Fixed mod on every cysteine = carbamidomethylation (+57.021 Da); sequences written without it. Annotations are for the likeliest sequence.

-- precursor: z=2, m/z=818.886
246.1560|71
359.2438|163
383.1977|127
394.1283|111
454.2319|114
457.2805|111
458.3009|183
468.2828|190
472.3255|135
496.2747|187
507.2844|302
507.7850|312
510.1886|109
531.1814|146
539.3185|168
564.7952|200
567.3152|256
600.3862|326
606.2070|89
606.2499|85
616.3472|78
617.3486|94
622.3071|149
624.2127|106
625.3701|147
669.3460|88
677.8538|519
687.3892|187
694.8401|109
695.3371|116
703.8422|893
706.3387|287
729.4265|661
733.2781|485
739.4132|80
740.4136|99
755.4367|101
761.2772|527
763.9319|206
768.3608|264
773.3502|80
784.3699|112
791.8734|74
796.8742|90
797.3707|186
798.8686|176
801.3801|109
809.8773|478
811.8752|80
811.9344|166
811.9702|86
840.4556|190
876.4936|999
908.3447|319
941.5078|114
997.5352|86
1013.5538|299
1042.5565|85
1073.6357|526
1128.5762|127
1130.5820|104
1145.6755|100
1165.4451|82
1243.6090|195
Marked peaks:
* 246.16 = y2
* 359.24 = y3
* 472.33 = y4
* 600.39 = y5
* 729.43 = y6
* 876.49 = y7
* 1013.55 = y8
* 507.28 = y8²⁺
* 1128.58 = y9
* 564.80 = y9²⁺
* 1243.61 = y10
* 622.31 = y10²⁺
* 703.84 = y11²⁺
* 768.36 = y12²⁺
* 624.21 = b5
* 761.28 = b6
* 908.34 = b7
* 1165.45 = b9
* 694.84 = y11-H2O²⁺
* 606.21 = b5-H2O
* 510.19 = b8-H2O²⁺
* 733.28 = a6
* 809.88 = precursor-H2O²⁺
* 394.13 = internal YDD
* 531.18 = internal YDDH
* 507.79 = y8²⁺ iso1
* 695.34 = y11-H2O²⁺ iso1
Best hit: TEYDDHFEQLLAR [0.99]
PTMs: none
Chemical formula: C72H105N19O25
Share of listed intensity explained: 58%
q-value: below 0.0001

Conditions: Sample source (organism): Adineta vaga. Sample conditions: material: whole animal soluble protein extract. Proteins were cut into peptides with trypsin. Instrument used: timsTOF Pro.